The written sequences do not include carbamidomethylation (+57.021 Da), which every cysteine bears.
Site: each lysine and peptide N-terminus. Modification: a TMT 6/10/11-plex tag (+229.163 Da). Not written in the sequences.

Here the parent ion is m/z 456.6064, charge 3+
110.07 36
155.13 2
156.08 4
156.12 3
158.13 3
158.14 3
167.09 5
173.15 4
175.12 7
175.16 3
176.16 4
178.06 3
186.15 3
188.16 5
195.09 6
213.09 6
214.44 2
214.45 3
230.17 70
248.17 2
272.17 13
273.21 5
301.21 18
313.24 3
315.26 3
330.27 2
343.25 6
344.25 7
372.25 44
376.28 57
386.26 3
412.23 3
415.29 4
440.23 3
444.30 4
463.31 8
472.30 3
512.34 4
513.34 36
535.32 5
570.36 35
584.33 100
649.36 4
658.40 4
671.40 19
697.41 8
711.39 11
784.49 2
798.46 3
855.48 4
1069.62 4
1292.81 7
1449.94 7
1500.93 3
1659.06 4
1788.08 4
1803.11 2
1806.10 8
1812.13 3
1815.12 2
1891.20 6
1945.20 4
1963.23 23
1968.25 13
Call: AAPDITGHK (confidence 99%)
Formula: C55[13C]8H104N14[15N]2O17 | Theoretical neutral mass: 1366.7974 Da | Error: -0.1 ppm | Intensity explained: 67% | Bonds covered: 7 of 8 | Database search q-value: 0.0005 | Species: Homo sapiens
Fragment annotation: 376.28 [y1 +K] | 513.34 [y2 +H] | 570.36 [y3 +G] | 671.40 [y4 +T] | 784.49 [y5 +I] | 301.21 [b1 +A] | 372.25 [b2 +A] | 584.33 [b4 +PD] | 697.41 [b5 +I] | 798.46 [b6 +T] | 855.48 [b7 +G] | 273.21 [a1] | 344.25 [a2] | 167.09 [int(GH-CO)] | 195.09 [int(GH)] | 213.09 [int(PD)] | 110.07 [immonium H] | 230.17 [cleaved tag]

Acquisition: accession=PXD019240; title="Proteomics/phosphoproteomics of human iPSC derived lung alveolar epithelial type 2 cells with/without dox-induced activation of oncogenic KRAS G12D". Organism: Homo sapiens. Sample conditions: strain: iPSC line with NKX2-1 GFP and SFTPC tdTomato reporters; material: iPSC-derived alveolar epithelial type 2 cells; genotype: doxycycline-inducible KRAS G12D in AAVS1; extract: whole proteome; tmt mix: doxycycline vs vehicle. Enzyme used for proteolysis: trypsin. Instrument of acquisition: Q Exactive HF-X. Processing: isotope clusters collapsed and converted to charge 1; other peaks left as measured.